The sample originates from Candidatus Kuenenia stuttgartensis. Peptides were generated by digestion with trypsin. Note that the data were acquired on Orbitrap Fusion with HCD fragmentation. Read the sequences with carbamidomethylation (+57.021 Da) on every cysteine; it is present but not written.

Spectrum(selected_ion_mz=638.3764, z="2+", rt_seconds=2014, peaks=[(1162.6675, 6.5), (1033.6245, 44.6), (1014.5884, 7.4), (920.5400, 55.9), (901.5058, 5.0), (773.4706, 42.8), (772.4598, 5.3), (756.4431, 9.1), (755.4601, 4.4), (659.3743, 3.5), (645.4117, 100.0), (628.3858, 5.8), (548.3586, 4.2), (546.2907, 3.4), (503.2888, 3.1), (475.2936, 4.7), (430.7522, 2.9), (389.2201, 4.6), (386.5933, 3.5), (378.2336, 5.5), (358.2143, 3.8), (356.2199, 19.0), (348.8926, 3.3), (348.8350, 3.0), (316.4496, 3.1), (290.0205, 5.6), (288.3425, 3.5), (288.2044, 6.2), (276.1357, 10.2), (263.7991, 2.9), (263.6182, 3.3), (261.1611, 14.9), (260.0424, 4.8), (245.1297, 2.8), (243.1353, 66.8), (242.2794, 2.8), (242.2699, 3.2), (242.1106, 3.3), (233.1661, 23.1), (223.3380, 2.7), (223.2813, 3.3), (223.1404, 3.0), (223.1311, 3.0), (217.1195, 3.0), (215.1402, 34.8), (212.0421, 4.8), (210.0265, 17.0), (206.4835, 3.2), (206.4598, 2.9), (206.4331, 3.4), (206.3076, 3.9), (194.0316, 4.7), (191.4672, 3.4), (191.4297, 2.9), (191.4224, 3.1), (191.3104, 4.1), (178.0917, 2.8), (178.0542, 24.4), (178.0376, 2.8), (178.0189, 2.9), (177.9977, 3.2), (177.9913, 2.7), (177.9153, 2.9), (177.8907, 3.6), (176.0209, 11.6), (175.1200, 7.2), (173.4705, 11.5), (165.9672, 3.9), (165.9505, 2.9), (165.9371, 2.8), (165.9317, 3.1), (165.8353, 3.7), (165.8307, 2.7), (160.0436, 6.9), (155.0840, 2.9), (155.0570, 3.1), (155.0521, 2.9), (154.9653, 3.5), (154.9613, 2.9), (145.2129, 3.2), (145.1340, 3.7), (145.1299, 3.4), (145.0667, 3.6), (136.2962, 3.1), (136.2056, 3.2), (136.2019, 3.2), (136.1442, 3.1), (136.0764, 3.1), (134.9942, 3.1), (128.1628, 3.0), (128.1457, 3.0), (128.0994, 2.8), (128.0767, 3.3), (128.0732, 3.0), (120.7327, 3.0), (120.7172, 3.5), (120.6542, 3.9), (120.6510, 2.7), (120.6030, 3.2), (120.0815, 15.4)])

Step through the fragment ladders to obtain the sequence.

Precursor neutral mass is 1274.738 Da (m/z 638.3764, charge state 2+).

The y-ion series, read from the C-terminus, with a start of 19.018 (water plus a proton):
y1 175.1200: +156.1022 = R
y2 288.2044: +113.0844 = L/I
y4 548.3586: +260.1542 = a gap that may be F + L/I (this step gives no order)
y5 645.4117: +97.0531 = P
y6 773.4706: +128.0589 = Q
y7 920.5400: +147.0694 = F
y8 1033.6245: +113.0845 = L/I
y9 1162.6675: +129.0430 = E
Spacing between the final y ion and MH+: 113.08 = L/I

b ions, from the N-terminus, starting at a proton (1.007):
b2 243.1353: +242.1280 = a gap that may be E + L/I, or K + N (this step gives no order)
b3 356.2199: +113.0846 = L/I
b4 503.2888: +147.0689 = F

From these steps alone: LELFQP[260.1542 Da]LR. Read L as L or I.

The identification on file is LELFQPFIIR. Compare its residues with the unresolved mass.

The gap of 260.1542 is FI, calculated 260.152.
The peptide's calculated mass is 1274.739 Da.

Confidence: 99%
Identified fragments:
  120.0815 Imm-F
  175.1200 y1
  215.1402 a2
  233.1661 LF-CO internal
  243.1353 b2
  245.1297 PF internal
  261.1611 LF internal
  276.1357 FQ internal
  288.2044 y2
  356.2199 b3
  358.2143 PFI internal
  389.2201 LFQ internal
  475.2936 a4
  503.2888 b4
  548.3586 y4
  628.3858 y5-NH3
  645.4117 y5
  756.4431 y6-NH3
  773.4706 y6
  920.5400 y7
  1033.6245 y8
  1162.6675 y9